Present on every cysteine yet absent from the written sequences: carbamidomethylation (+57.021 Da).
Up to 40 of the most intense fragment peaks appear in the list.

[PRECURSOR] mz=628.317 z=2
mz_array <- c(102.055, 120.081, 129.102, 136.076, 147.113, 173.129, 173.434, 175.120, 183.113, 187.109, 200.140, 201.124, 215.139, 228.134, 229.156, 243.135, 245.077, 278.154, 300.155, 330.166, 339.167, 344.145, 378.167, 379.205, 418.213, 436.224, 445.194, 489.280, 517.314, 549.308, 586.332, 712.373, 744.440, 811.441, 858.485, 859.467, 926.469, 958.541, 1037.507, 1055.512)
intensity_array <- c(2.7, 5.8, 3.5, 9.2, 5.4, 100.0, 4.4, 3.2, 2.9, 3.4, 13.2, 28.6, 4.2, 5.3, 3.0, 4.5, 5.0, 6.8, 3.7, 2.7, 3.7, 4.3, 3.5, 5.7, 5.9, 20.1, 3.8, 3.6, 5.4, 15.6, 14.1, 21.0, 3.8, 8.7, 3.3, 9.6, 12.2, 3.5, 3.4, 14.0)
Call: SLEDVYLGTMK
Reliability: secure, 99%
Not ruled out: none close
PTMs: none
Formula: C55H90N12O19S
Intensity explained: 77%
Bond coverage: 9 of 10
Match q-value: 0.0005
Termini: one end was not made by the enzyme
Peak annotations:
* 102.055 = E immonium
* 129.102 = y(1)-H2O
* 136.076 = Y immonium
* 147.113 = y(1)
* 173.129 = a(2)
* 183.113 = b(2)-H2O
* 201.124 = b(2)
* 215.139 = internal-LE-CO
* 243.135 = internal-LE
* 245.077 = internal-ED
* 278.154 = y(2)
* 330.166 = b(3)
* 344.145 = internal-EDV
* 378.167 = internal-DVY
* 379.205 = y(3)
* 418.213 = y(4)-H2O
* 436.224 = y(4)
* 445.194 = b(4)
* 549.308 = y(5)
* 712.373 = y(6)
* 811.441 = y(7)
* 926.469 = y(8)
* 1037.507 = y(9)-H2O
* 1055.512 = y(9)

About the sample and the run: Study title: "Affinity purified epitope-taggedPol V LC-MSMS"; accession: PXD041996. In terms of species, the sample is from Arabidopsis thaliana. Recorded for this sample: strain: T87 cell line; material: cultured cells; genotype: stably expressing 3xFLAG-10xHis-NRPE1 and GFP; extract: anti-FLAG affinity purified Pol V complex; medium: JPL3 medium. Digestion of the proteins employed trypsin. Which instrument and fragmentation? Q Exactive and HCD.